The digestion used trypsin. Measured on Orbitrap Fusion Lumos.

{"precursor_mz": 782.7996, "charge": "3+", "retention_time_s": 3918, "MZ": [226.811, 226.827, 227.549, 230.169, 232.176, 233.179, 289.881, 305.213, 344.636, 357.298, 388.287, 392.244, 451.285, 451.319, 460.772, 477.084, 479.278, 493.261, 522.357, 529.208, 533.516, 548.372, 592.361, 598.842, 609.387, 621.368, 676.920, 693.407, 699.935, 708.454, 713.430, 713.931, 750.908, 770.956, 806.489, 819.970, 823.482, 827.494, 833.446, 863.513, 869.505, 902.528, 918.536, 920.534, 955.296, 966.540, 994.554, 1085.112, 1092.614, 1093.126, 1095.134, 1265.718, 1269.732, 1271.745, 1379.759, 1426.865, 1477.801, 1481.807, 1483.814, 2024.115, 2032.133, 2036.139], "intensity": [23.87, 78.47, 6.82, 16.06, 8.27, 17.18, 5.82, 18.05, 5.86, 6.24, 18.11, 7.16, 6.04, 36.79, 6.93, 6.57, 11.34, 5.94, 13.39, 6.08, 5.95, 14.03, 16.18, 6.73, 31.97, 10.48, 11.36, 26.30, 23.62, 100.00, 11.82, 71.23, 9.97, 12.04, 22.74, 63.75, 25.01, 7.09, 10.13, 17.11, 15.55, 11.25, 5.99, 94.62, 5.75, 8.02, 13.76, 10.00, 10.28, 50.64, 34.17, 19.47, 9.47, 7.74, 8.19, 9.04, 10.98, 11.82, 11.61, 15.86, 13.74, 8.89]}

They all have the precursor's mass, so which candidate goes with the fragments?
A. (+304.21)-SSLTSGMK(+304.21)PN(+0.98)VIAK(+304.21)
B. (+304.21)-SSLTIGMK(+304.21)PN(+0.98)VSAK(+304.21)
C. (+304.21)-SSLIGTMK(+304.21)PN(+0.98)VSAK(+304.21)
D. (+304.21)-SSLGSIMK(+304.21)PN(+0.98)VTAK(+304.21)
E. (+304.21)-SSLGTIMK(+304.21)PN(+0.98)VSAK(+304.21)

(+304.21)-SSLTIGMK(+304.21)PN(+0.98)VSAK(+304.21) (B).

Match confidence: confident
Peak labels:
451.319  y1
522.357  y2
609.387  y3
708.454  y4
823.482  y5
920.534  y6
460.772  y6++
676.920  y7++
770.956  y9++
827.494  y10++
392.244  b1
479.278  b2
592.361  b3
693.407  b4
806.489  b5
863.513  b6
994.554  b7
1426.865  b8
713.931  b8++
819.970  b10++
869.505  b11++
902.528  y6-H2O
451.285  a2
621.368  GMK(+304.21) internal
305.213  whole tag